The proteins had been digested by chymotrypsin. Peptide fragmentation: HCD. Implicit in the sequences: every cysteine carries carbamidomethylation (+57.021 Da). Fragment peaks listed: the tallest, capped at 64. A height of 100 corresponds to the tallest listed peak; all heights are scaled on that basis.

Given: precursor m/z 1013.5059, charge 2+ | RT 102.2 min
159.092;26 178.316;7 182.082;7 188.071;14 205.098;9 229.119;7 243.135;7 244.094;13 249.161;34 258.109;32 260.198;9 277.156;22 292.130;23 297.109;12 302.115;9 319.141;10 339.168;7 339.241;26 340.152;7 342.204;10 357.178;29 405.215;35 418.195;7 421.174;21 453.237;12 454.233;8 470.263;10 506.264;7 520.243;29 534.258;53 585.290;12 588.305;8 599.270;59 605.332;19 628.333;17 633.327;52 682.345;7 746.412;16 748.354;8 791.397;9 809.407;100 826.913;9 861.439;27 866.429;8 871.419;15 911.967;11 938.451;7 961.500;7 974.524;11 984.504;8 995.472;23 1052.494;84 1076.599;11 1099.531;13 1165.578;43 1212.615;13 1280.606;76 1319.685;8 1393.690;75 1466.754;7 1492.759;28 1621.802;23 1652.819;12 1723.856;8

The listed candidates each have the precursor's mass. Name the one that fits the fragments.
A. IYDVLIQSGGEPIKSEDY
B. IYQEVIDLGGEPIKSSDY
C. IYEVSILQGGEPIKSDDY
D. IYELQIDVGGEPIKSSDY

B, peptide IYQEVIDLGGEPIKSSDY. b and y ions matched in the spectrum: 3 for A, 19 for B, 3 for C and 9 for D.

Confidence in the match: 99%
Explained peaks: 182.082 is y1 | 229.119 is internal EV | 244.094 is internal GGE | 249.161 is a2 | 258.109 is internal QE | 277.156 is b2 | 292.130 is internal YQ | 297.109 is y2 | 339.168 is internal QEV-H2O | 339.241 is internal PIK | 342.204 is internal EVI | 357.178 is internal QEV | 405.215 is b3 | 418.195 is internal KSSD | 421.174 is internal YQE | 470.263 is internal QEVI | 506.264 is a4 | 520.243 is internal YQEV | 534.258 is b4 | 599.270 is y5 | 605.332 is a5 | 628.333 is internal PIKSSD | 633.327 is b5 | 746.412 is b6 | 791.397 is y7-H2O | 809.407 is y7 | 861.439 is b7 | 866.429 is y16-H2O++ | 938.451 is y8 | 974.524 is b8 | 995.472 is y9 | 1052.494 is y10 | 1165.578 is y11 | 1280.606 is y12 | 1393.690 is y13 | 1492.759 is y14 | 1621.802 is y15